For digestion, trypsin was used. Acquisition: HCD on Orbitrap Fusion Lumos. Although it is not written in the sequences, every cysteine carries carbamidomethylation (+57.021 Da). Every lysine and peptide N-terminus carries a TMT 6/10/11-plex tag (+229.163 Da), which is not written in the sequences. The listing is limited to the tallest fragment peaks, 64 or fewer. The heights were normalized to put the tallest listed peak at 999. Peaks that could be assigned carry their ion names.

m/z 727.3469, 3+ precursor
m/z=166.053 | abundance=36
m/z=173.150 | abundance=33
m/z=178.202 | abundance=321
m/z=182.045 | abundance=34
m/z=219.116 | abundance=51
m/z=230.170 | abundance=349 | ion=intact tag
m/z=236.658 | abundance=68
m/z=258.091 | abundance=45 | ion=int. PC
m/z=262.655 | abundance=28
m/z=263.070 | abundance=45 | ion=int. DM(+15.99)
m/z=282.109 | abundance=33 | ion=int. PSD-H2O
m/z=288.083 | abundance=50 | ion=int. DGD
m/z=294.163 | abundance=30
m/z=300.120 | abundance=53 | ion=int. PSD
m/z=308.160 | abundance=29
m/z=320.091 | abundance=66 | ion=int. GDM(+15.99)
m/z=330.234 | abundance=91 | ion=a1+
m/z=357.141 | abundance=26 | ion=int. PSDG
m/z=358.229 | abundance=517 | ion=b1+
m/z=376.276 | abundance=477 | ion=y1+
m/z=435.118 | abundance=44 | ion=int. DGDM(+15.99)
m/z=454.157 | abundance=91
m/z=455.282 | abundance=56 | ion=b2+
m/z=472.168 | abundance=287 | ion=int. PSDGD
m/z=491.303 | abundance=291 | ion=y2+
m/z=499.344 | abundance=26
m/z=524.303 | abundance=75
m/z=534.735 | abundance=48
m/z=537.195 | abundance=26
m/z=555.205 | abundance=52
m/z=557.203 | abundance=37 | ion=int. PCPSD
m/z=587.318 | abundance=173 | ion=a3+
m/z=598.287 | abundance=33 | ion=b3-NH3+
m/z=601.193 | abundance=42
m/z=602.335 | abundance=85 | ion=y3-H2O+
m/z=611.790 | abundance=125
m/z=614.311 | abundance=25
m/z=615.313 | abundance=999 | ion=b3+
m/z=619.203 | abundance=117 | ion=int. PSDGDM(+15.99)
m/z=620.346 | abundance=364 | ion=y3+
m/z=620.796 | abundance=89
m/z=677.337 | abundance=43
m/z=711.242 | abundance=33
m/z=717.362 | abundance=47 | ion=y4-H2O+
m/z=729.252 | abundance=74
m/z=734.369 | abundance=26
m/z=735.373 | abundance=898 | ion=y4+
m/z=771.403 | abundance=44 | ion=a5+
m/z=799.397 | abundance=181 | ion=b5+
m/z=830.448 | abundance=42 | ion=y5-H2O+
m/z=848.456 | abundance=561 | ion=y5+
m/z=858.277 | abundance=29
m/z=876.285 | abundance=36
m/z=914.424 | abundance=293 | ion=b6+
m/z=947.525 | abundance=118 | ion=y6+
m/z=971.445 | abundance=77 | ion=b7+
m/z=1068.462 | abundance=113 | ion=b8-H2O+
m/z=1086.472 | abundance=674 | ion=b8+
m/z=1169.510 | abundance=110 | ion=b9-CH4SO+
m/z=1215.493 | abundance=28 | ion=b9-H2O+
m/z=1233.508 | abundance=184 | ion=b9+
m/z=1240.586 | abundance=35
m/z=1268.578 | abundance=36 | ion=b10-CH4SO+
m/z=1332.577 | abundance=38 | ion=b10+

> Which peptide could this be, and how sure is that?
QPCPSDGDM(+15.99)VIDEDK
Confidence: near certain, 99%
Runners-up: none

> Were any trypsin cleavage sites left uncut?
Missed sites: 0.